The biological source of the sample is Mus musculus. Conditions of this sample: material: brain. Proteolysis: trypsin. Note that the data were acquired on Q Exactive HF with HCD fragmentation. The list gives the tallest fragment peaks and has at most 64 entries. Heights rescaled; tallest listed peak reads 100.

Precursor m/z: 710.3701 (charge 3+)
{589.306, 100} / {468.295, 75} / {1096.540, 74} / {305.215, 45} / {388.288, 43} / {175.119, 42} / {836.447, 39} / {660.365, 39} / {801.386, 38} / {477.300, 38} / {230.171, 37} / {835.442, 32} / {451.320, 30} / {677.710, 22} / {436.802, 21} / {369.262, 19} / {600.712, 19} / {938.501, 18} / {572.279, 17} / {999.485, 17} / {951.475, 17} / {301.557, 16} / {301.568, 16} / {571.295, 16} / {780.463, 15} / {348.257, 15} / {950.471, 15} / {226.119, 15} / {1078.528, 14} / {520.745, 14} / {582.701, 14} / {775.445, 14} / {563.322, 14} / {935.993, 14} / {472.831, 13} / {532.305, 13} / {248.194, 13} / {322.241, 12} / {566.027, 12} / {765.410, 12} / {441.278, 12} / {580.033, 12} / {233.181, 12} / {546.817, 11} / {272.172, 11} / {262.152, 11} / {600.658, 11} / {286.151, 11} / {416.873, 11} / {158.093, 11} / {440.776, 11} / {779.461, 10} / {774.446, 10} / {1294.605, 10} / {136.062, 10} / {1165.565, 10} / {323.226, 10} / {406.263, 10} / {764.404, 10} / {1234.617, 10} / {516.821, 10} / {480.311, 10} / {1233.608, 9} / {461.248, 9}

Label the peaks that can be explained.
175.119 = y1 +R | 262.152 = y2 +S | 461.248 = y5 +GAA | 589.306 = y6 +Q | 801.386 = y8 +PD | 999.485 = y10 +PT | 1096.540 = y11 +P | 369.262 = b1++ +[TMTpro]-K[TMTpro] | 158.093 = y1-NH3 | 571.295 = y6-H2O | 572.279 = y6-NH3 | 286.151 = y6-H2O++ | 1078.528 = y11-H2O | 1165.565 = y12-H3PO4 | 1294.605 = y13-H3PO4 | 468.295 = b3-H3PO4++ | 516.821 = b4-H3PO4++ | 677.710 = p-H3PO4+++ | 305.215 = cleaved tag

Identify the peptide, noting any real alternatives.
[TMTpro]-K[TMTpro]ES[Phospho]PPTPDQGAASR - 99%

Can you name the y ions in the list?
y1, y2, y5, y6, y8, y10 and y11.

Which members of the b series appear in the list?
b1.

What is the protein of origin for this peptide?
Serine/threonine-protein kinase PAK 5 (Pak5, Q8C015), residues 102 to 115.